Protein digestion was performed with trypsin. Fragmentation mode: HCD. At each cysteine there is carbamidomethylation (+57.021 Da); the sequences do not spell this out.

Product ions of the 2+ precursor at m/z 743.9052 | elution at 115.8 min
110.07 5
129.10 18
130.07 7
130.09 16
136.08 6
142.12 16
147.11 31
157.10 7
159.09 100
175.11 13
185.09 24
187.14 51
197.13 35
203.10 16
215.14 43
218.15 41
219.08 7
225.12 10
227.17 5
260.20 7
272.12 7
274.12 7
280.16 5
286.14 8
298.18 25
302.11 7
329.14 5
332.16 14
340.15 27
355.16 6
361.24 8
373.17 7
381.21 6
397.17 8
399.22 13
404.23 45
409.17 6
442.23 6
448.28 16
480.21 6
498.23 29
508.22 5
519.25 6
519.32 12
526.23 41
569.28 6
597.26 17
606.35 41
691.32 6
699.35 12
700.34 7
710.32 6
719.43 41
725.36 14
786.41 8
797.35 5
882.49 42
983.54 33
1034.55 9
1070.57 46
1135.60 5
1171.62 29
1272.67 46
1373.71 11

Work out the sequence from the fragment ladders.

The 2+ precursor ion, m/z 743.9052, has neutral mass 1485.796 Da.

y ions, from the C-terminus, starting at water plus a proton (19.018):
y1 147.11: +128.09 = K
y2 260.20: +113.09 = L/I
y3 361.24: +101.04 = T
y4 448.28: +87.04 = S
y6 606.35: +158.07 = maybe A + S, or G + T; order not shown
y7 719.43: +113.08 = L/I
y8 882.49: +163.06 = Y
y9 983.54: +101.05 = T
y10 1070.57: +87.03 = S
y11 1171.62: +101.05 = T
y12 1272.67: +101.05 = T
y13 1373.71: +101.04 = T
Final y -> MH+: 113.09 = L/I

The steps fix LTTTSTYL<158.07>STLK, where a mass stands for residues that they leave open. L = Leu or Ile.

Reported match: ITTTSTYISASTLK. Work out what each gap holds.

158.07 = SA (calculated 158.069)
The whole peptide comes to 1485.793 Da, against 1485.796 measured.

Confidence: 99%
Annotation:
129.10,y1-18
130.09,y1-17
136.08,immonium Y
147.11,y1
175.11,internal TT-28
185.09,internal TT-18
187.14,a2
197.13,b2-18
203.10,internal TT
215.14,b2
260.20,y2
298.18,b3-18
361.24,y3
399.22,b4-18
448.28,y4
606.35,y6
719.43,y7
882.49,y8
983.54,y9
1070.57,y10
1171.62,y11
1272.67,y12
1373.71,y13